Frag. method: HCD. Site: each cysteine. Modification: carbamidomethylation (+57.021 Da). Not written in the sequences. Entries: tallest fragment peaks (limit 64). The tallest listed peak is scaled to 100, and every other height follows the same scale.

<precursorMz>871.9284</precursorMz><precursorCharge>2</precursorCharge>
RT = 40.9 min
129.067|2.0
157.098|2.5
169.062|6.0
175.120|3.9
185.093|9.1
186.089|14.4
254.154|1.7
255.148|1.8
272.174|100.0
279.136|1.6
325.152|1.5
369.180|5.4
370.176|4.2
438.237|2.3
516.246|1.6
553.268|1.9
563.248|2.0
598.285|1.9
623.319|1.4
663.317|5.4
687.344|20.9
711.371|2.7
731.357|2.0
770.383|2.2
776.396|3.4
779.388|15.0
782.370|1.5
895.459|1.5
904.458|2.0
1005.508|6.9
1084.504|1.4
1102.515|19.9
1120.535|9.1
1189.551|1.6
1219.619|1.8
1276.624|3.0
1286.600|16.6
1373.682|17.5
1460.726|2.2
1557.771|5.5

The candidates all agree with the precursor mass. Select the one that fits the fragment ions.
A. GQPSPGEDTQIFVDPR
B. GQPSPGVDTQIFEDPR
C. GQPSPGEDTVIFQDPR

Answer: B
Matching the b and y ions to the spectrum gives 11 for A, 17 for B and 11 for C.

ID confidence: firm
Fragment matches: [(157.098, "int. GV"), (169.062, "b2-NH3"), (175.120, "y1"), (185.093, "int. PS"), (186.089, "b2"), (254.154, "int. PGV"), (255.148, "a3"), (272.174, "y2"), (369.180, "int. PGVD"), (370.176, "b4"), (438.237, "int. PSPGV"), (516.246, "y4"), (553.268, "int. PSPGVD"), (598.285, "int. PGVDTQ"), (623.319, "b7"), (663.317, "y5"), (687.344, "y12++"), (770.383, "y14-H2O++"), (776.396, "y6"), (779.388, "y14++"), (904.458, "y7"), (1005.508, "y8"), (1120.535, "y9"), (1276.624, "y11"), (1373.682, "y12"), (1460.726, "y13"), (1557.771, "y14")]